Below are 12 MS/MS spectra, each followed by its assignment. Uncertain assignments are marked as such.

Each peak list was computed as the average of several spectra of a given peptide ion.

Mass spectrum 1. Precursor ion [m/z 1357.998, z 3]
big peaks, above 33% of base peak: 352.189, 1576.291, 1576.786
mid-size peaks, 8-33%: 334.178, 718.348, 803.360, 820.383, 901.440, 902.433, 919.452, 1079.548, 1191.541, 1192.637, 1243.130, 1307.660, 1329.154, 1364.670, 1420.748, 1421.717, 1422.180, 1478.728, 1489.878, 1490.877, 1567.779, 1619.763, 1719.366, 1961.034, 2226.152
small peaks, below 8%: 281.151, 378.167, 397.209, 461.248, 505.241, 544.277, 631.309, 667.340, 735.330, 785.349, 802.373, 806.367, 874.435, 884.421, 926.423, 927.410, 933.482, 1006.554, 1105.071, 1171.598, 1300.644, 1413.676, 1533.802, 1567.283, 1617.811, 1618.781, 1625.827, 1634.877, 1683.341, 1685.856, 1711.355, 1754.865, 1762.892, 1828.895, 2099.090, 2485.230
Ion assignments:
y4	461.25
y6 +QE	718.35
y9 +FTI	1079.55
y10 +L	1192.64
y11 +D	1307.66
y12 +L	1420.75
y14 +TL	1634.88
y17 +PTQ	1961.03
y19 +QH	2226.15
y22 +GSN[Deamidated]	2485.23
y22++	1243.13
y23++ +D	1300.64
y24++ +G	1329.15
y25++ +A	1364.67
y26++ +N[Deamidated]	1422.18
y27++ +L	1478.73
y29++ +PV	1576.79
y19-NH3++	1105.07
y26-NH3++	1413.68
y29-H2O++	1567.78
b4-H2O	397.21
b5-H2O	544.28
b6-H2O	631.31
b8-H2O	803.36
b9-H2O	902.43
TEF internal	378.17
Hits:
* LATEFSGN[Deamidated]VPVLN[Deamidated]AGDGSN[Deamidated]QHPTQTLLDLFTIQETQGR - probable, 90%
Stretches of unproven order: L1-V9, P10-V11, G17-N19, Q20-H21, P22-Q24, T25-L26, F30-I32, Q33-E34, T35-R38

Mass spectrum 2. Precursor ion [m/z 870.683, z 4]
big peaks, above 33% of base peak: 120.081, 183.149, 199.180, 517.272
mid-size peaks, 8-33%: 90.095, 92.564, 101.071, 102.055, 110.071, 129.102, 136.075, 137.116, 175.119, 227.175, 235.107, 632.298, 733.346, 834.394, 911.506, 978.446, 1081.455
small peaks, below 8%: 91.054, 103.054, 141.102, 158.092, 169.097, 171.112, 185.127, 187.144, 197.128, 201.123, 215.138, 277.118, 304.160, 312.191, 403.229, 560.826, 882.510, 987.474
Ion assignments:
y1 +R	175.12
y2 +E	304.16
y3 +V	403.23
y4 +N	517.27
y5 +N[Deamidated]	632.30
y6 +T	733.35
y7 +T	834.39
y9 +GS	978.45
y10 +C	1081.46
b2 +LI	227.18
y1-NH3	158.09
a2	199.18
IT-CO internal	187.14
IT-H2O internal	197.13
IT internal	215.14
FE internal	277.12
PIT internal	312.19
imm. Q	101.07
imm. E	102.06
imm. F	120.08
Hits:
* LIPITSQNRIPLLQN[Deamidated]GTFDFECGSTTN[Deamidated]NVER - likely, 65%
* LIPITSQN[Deamidated]RIPLLQNGTFDFECGSTTN[Deamidated]NVER - unlikely, 10%
* LIPITSQNRIPLLQN[Deamidated]GTFDFECGSTTNN[Deamidated]VER - unlikely, 10%

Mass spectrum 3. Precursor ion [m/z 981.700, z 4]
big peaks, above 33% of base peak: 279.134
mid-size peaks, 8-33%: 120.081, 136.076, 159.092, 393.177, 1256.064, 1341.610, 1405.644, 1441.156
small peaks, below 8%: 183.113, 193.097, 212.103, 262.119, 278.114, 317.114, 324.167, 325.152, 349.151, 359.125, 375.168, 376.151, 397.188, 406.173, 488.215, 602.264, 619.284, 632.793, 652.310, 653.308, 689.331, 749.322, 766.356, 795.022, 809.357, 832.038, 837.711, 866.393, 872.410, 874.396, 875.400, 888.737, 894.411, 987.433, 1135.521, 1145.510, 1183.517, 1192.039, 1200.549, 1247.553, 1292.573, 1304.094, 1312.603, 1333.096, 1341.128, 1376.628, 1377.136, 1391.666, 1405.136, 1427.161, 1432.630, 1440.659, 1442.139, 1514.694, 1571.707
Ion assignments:
y2 +PY	279.13
y3 +N	393.18
b7	872.41
b8 +D	987.43
b10 +TG	1145.51
b11 +F	1292.57
b12 +I	1405.64
b15++ +NNN	874.40
b21++	1192.04
b21+++	795.02
b22++ +Q	1256.06
b22+++	837.71
b23++ +L	1312.60
b23+++	875.40
b24++ +G	1341.13
b24+++	894.41
b25++ +A	1376.63
b26++ +G	1405.14
b27++ +A	1440.66
y3-H2O	375.17
y3-NH3	376.15
b21-NH3++	1183.52
b22-NH3++	1247.55
b23-NH3++	1304.09
NP internal	212.10
FGG internal	262.12
GGY internal	278.11
GYQ internal	349.15
GGYQ internal	406.17
imm. F	120.08
imm. Y	136.08
imm. W	159.09
b24++ isotope	1341.61
b25++ isotope	1377.14
b27++ isotope	1441.16
Hits:
* LGWSQYHDTGFINNNGPTHENQLGAGAFGGYQVNPY - probable, 90%
Stretches of unproven order: L1-H7, T9-G10, G16-N21, F28-V33, P35-Y36

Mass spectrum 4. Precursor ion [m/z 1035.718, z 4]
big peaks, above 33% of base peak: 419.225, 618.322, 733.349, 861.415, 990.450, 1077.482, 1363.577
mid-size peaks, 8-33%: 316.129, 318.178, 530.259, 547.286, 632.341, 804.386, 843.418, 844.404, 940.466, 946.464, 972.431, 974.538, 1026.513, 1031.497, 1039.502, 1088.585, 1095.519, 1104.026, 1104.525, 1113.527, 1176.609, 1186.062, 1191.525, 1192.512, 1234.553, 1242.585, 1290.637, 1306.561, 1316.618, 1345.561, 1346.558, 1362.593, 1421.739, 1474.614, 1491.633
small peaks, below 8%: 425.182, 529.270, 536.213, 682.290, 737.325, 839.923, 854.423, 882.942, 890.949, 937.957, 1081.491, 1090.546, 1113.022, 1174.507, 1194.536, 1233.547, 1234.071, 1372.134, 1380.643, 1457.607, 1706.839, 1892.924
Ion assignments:
y4	419.23
y5 +Q	547.29
y6 +A	618.32
y7 +D	733.35
y8 +A	804.39
y10 +EG	990.45
y11 +S	1077.48
y12 +N[Deamidated]	1192.51
y13 +N	1306.56
y14 +G	1363.58
y14++	682.29
y15 +Q	1491.63
b3 +LGF	318.18
b6 +KGE	632.34
b9 +TQI	974.54
b10 +N	1088.59
b12 +SD	1290.64
b20++	1113.02
y5-H2O	529.27
y5-NH3	530.26
y10-H2O	972.43
y12-H2O	1174.51
y14-H2O	1345.56
y14-NH3	1346.56
y15-NH3	1474.61
b16-H2O	1706.84
b16-NH3++	854.42
b18-NH3	1892.92
b18-H2O++	946.46
b19-H2O++	1039.50
b20-H2O++	1104.03
b20-NH3++	1104.53
b21-NH3++	1186.06
b22-H2O++	1242.59
b23-NH3++	1316.62
b24-NH3++	1380.64
WE internal	316.13
YNF internal	425.18
b20++ isotope	1113.53
Hits:
* LGFKGETQINSDLTGYGQWEYNFQGNN[Deamidated]SEGADAQTGNK - likely, 70%
* LGFKGETQINSDLTGYGQWEYNFQGN[Deamidated]NSEGADAQTGNK - unlikely, 30%

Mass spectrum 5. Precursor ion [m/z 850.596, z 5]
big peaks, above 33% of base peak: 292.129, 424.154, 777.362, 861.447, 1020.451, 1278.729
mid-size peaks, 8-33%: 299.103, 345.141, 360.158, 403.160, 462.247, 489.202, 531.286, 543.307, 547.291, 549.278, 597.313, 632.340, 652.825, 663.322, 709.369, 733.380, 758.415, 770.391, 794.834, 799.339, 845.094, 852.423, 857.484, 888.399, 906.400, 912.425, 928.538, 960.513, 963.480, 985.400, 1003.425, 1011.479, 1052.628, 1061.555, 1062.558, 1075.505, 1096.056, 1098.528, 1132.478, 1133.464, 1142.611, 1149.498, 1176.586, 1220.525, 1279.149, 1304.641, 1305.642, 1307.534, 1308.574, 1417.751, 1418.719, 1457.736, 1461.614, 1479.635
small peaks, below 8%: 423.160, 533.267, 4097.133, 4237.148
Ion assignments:
y3 +WTR	462.25
y4 +S	549.28
y5 +N	663.32
y6 +N	777.36
y7 +E	906.40
y8 +N	1020.45
y9 +E	1149.50
y10 +A	1220.53
b6	632.34
b7 +T	733.38
b8 +Q	861.45
b9 +V	960.51
b10 +T	1061.56
b10++	531.29
b11 +D	1176.59
b12 +Q	1304.64
b12++	652.83
b13 +L	1417.75
b13++	709.37
y7-H2O	888.40
y8-NH3	1003.43
y9-NH3	1132.48
y13-NH3	1461.61
y14-H2O++	794.83
YQ internal	292.13
TDQ internal	345.14
NSWT internal	489.20
YQIQ internal	533.27
b10 isotope	1062.56
y9-NH3 isotope	1133.46
b12 isotope	1305.64
Hits:
* LGFKGETQVTDQLTGYGQWEYQIQGNSAENENNSWTR - probable, 90%
Stretches of unproven order: L1-E6, T14-S27, W35-R37

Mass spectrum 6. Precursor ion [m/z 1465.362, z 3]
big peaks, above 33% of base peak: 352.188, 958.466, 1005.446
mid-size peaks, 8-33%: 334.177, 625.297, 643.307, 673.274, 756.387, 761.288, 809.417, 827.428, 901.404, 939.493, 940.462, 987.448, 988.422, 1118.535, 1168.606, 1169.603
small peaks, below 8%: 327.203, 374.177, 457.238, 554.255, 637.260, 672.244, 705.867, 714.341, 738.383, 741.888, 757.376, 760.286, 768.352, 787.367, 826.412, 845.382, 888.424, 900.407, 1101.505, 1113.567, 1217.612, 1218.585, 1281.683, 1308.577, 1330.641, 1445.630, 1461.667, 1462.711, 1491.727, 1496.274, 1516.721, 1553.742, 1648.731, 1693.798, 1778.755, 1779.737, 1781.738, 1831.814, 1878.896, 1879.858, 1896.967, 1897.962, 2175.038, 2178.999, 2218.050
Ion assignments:
y10	1005.45
y11 +L	1118.54
y12 +V	1217.61
b8	643.31
b9 +L	756.39
b10 +A	827.43
b11 +M	958.47
b13 +PI	1168.61
b14 +I	1281.68
b20	1896.97
b22 +YN[Deamidated]	2175.04
y10-H2O	987.45
y10-NH3	988.42
y11-NH3	1101.51
b7-H2O	554.26
b8-H2O	625.30
b9-H2O	738.38
b10-H2O	809.42
b11-H2O	940.46
AALA internal	327.20
b13 isotope	1169.60
b20 isotope	1897.96
Hits:
* LGEGSGAALAMPIIEAAC[Carbamidomethyl]AIYN[Deamidated]N[Deamidated]MGELAASN[Deamidated]IVLPGNTTSDLNS - probable, 90%
Stretches of unproven order: L1-A8, P12-I13, E15-I20, Y21-N22, N23-I32, P35-S44

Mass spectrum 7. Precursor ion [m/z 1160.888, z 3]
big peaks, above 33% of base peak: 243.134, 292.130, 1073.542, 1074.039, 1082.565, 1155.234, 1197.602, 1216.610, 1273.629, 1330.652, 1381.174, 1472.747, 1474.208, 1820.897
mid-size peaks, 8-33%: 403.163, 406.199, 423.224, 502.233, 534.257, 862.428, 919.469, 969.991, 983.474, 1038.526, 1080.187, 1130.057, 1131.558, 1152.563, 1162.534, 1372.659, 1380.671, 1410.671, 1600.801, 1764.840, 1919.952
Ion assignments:
y10	1082.57
y11 +N[Deamidated]	1197.60
y16++	862.43
y20++	1073.54
y24++	1273.63
y25++ +N	1330.65
y26++ +T	1381.17
y27++ +W	1474.21
y29+++ +YQ	1080.19
b2 +LE	243.13
b3 +Y	406.20
b4 +Q	534.26
y18-H2O	1919.95
y26-NH3++	1372.66
YQ internal	292.13
y20++ isotope	1074.04
Hits:
* LEYQWTNN[Deamidated]IGDAHTIGTRPDN[Deamidated]GMLSLGVSYR - likely, 75%
* LEYQWTN[Deamidated]NIGDAHTIGTRPDN[Deamidated]GMLSLGVSYR - unlikely, 15%

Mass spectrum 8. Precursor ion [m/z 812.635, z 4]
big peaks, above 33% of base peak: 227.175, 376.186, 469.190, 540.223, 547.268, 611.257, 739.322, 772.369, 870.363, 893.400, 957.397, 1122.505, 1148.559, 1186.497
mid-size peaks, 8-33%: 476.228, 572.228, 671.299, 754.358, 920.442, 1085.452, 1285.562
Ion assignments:
y3 +M[Oxidation]M[Oxidation]R	469.19
y4 +A	540.22
y5 +A	611.26
y6 +Q	739.32
y7 +M	870.36
y8 +S	957.40
y9 +Q	1085.45
y10 +T	1186.50
y11 +V	1285.56
b2 +LL	227.18
b7	772.37
y4-CH4SO	476.23
y5-CH4SO	547.27
y8-CH4SO	893.40
y10-CH4SO	1122.51
b7-H2O	754.36
FID internal	376.19
Hits:
* LLDSEDVFIDLLTDSGTGAVTQSMQAAM[Oxidation]M[Oxidation]R - probable, 90%
Stretches of unproven order: D3-V7, F8-A19, M28-R30

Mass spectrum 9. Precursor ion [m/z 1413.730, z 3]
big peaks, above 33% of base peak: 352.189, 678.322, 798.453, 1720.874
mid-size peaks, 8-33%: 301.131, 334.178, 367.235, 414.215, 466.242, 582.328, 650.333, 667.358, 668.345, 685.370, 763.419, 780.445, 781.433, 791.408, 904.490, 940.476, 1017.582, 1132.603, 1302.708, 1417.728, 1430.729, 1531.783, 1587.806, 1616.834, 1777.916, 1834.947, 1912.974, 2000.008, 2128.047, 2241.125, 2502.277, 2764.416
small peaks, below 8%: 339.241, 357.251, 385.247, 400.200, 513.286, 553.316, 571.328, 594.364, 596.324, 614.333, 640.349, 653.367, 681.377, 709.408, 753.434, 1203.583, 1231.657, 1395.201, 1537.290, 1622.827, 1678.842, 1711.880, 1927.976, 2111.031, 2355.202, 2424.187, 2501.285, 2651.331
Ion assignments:
y3 +YQR	466.24
y5 +PD	678.32
y6 +I	791.41
y7 +L	904.49
y8 +I	1017.58
y9 +D	1132.60
y10 +V	1231.66
y11 +A	1302.71
y12 +D	1417.73
y13 +N	1531.78
y14 +F	1678.84
y16 +PH	1912.97
y17 +S	2000.01
y18 +Q	2128.05
y19 +I	2241.13
y21 +FI	2501.29
y27++	1537.29
y28++ +T	1587.81
y32++	1777.92
y33++ +N	1834.95
y34++ +W	1927.98
b4	385.25
b5 +W	571.33
b6 +N	685.37
b7 +I	798.45
y18-NH3	2111.03
b4-H2O	367.24
b5-H2O	553.32
b6-H2O	667.36
b6-NH3	668.35
b7-H2O	780.45
b7-NH3	781.43
b17-H2O	1720.87
a4	357.25
WN internal	301.13
VWN internal	400.20
WNI internal	414.22
VWNI internal	513.29
y21 isotope	2502.28
Hits:
* LATVWNIPVATN[Deamidated]VATADFIIQSPHFNDAVDILIPDYQR - confident, 99%
Stretches of unproven order: L1-V4, P8-A10, N12-D17, F18-I19, P23-H24, P34-D35, Y36-R38

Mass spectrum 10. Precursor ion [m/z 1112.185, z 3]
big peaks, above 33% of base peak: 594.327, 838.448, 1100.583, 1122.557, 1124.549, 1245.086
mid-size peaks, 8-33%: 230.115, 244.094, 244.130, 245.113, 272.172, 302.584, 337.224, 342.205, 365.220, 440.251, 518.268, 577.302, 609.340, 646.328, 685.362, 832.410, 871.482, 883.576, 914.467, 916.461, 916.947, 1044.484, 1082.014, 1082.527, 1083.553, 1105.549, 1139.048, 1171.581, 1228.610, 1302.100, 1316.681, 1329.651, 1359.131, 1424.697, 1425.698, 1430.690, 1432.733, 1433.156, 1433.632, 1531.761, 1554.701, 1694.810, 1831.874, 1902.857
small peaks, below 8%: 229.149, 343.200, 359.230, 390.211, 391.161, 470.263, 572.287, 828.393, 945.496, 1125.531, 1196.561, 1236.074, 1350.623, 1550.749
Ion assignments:
y4	390.21
y5 +Q	518.27
y6 +Q	646.33
y7 +W	832.41
y8 +I	945.50
y10 +PE	1171.58
y11 +G	1228.61
y12 +T	1329.65
y13 +T	1430.69
y14 +T	1531.76
y15 +Y	1694.81
y16 +H	1831.87
y16++	916.46
y19++ +PYA	1082.01
y20++ +N	1139.05
y21++ +D	1196.56
y22++ +P	1245.09
y23++ +N	1302.10
y25++ +FN[Deamidated]	1433.16
y27++ +DQ	1554.70
b3 +LLD	342.21
b4 +Q	470.26
y10-H2O++	577.30
y22-H2O++	1236.07
y24-H2O++	1350.62
b7-H2O	828.39
DQF internal	391.16
y16++ isotope	916.95
y19++ isotope	1082.53
Hits:
* LLDQFN[Deamidated]NPDNPYAHYTTTGPEIWQQTGGR - probable, 90%
* LLDQFNN[Deamidated]PDNPYAHYTTTGPEIWQQTGGR - unlikely, 10%
Stretches of unproven order: F5-N6, P11-A13, P20-E21, T26-R29

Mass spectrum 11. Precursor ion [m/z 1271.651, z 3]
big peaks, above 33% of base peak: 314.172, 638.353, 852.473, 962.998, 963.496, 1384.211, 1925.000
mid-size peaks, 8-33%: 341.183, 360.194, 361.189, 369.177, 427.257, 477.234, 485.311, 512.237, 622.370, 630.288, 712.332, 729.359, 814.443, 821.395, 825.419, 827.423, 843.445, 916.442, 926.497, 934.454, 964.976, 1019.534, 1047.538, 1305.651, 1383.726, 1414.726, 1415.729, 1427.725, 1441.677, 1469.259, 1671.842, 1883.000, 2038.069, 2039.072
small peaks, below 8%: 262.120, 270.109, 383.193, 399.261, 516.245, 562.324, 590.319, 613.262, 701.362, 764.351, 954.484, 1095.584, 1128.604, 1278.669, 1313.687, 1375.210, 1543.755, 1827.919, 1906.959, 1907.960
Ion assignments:
y5	485.31
y6 +H	622.37
y8 +TE	852.47
y10 +YL	1128.60
y12 +GQ	1313.69
y13 +T	1414.73
y14 +E	1543.76
y16 +GA	1671.84
y18 +GV	1827.92
y19 +P	1925.00
y19++	963.00
y20 +L	2038.07
y20++	1019.53
y27++	1383.73
b3 +LAE	314.17
b4 +I	427.26
b5 +Y	590.32
b9	934.45
b10 +L	1047.54
b14	1415.73
y16-H2O++	827.42
y19-H2O	1906.96
y19-NH3	1907.96
y19-NH3++	954.48
y27-NH3++	1375.21
b9-H2O	916.44
a4	399.26
a5	562.32
FN internal	262.12
PN[Deamidated]G internal	270.11
VFN internal	361.19
PN[Deamidated]GV internal	369.18
GLPN[Deamidated] internal	383.19
AEIY internal	477.23
PN[Deamidated]GVF internal	516.25
PN[Deamidated]GVFN internal	630.29
y19++ isotope	963.50
y27++ isotope	1384.21
y20 isotope	2039.07
Hits:
* LAEIYSEAGLPN[Deamidated]GVFNVLPGVGAETGQYLTEHPGIAK - possible, 50%
* LAEIYSEAGLPDGVFNVLPGVGAETGQYLTEHPGIAK - unlikely, 35%

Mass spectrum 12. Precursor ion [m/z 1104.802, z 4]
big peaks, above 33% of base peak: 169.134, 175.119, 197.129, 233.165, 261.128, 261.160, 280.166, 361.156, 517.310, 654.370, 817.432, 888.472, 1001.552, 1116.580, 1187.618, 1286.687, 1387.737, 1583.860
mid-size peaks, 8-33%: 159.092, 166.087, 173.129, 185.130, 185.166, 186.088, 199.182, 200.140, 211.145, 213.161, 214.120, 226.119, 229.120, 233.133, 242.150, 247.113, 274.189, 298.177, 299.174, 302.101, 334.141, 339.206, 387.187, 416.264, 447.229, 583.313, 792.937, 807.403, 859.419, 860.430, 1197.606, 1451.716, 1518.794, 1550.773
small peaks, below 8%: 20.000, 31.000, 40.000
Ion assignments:
y1 +R	175.12
y2 +V	274.19
y4 +AA	416.26
y5 +T	517.31
y6 +H	654.37
y7 +Y	817.43
y8 +A	888.47
y9 +I	1001.55
y10 +D	1116.58
y11 +A	1187.62
y12 +V	1286.69
y13 +T	1387.74
y15 +PV	1583.86
b2 +LF	261.16
b4 +AD	447.23
a2	233.17
PV-CO internal	169.13
IA internal	185.13
LV-CO internal	185.17
QG internal	186.09
PV internal	197.13
LP internal	211.15
LV internal	213.16
NV internal	214.12
DI internal	229.12
M[Oxidation]L-CO internal	233.13
AAV internal	242.15
VM[Oxidation] internal	247.11
M[Oxidation]L internal	261.13
PVT-H2O internal	280.17
PVT internal	298.18
DEG internal	302.10
FAD internal	334.14
NVM[Oxidation] internal	361.16
TVAD internal	387.19
PVTVAD internal	583.31
Hits:
* LFADEGLNVM[Oxidation]LVGDSLGM[Oxidation]TVQGHDSTLPVTVADIAYHTAAVR - probable, 90%
Stretches of unproven order: L1-F2, A3-D4, E5-L27, P28-V29

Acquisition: The origin of the sample is Escherichia coli. Fragmentation = HCD.